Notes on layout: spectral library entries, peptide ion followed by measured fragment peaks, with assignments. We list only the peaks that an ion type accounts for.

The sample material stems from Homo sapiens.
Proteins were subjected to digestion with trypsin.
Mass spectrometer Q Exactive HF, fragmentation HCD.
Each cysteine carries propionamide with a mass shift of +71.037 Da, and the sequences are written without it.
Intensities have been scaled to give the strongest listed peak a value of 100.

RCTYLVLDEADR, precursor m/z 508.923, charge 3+
136.08 47 immonium Y
175.12 53 y1
490.23 35 y4
589.29 48 y10-NH3++
595.27 37 b4
605.25 59 y5
708.35 59 b5
718.34 54 y6
779.42 24 a6
800.39 27 y7-NH3
807.42 40 b6
902.48 100 b7-H2O
Confidence: 99%

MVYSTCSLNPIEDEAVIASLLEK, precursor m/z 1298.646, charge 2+
201.12 6 int(SL)
203.12 9 a2
215.14 9 int(IE-CO)
231.12 13 b2
243.13 9 int(IE)
258.15 6 y2-H2O
276.16 6 y2
389.24 10 y3
394.18 8 b3
489.21 6 int(CSLN)
502.32 5 y4
564.25 8 b5-H2O
589.36 17 y5
655.30 7 int(PIEDEA)
660.39 29 y6
773.48 26 y7
872.56 10 y8
943.60 8 y9
956.44 5 b8
1070.48 9 b9
1072.62 7 y10
1187.66 14 y11
1262.61 6 b11-H2O
1280.62 9 b11
1290.14 8 parent-NH3++
1316.70 16 y12
1429.77 6 y13
1508.81 6 y14-H2O
1526.84 100 y14
1640.88 41 y15
1753.97 10 y16
1841.00 12 y17
Confidence: 99%